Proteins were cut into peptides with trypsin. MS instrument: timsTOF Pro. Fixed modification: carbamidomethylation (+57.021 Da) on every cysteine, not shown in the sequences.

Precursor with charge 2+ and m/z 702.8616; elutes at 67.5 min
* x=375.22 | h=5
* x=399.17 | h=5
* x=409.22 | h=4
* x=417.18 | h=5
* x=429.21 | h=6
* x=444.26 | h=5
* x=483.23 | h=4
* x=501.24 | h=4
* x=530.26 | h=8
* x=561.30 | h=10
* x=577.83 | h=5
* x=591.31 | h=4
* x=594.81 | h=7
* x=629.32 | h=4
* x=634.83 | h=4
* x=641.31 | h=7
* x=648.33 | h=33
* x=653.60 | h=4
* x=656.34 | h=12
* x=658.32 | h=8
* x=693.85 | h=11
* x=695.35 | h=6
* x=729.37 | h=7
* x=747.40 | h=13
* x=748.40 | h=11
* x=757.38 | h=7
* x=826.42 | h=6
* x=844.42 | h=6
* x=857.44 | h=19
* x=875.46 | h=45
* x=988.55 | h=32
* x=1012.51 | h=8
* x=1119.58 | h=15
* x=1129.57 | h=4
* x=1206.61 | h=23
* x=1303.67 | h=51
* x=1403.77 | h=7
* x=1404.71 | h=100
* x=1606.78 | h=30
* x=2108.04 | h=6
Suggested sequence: TPSMLQVSWVEK
Conf.: very strong
Cleavages seen: 10 of 11; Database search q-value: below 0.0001; Observed mass: 1403.709 Da; Order taken from the database: E11-K12
Ions assigned:
1404.71 p
1303.67 y(11)
875.46 y(7)
648.33 y(5)
988.55 y(8)
1206.61 y(10)
857.44 y(7)-H2O
1119.58 y(9)
747.40 y(6)
656.34 internal-PSMLQV
693.85 p-H2O++
561.30 y(4)
530.26 b(5)
658.32 b(6)
757.38 b(7)
594.81 y(10)-H2O++
429.21 internal-PSML
826.42 b(8)-H2O
844.42 b(8)
417.18 b(4)
399.17 b(4)-H2O
375.22 y(3)
1129.57 b(10)
501.24 internal-QVSW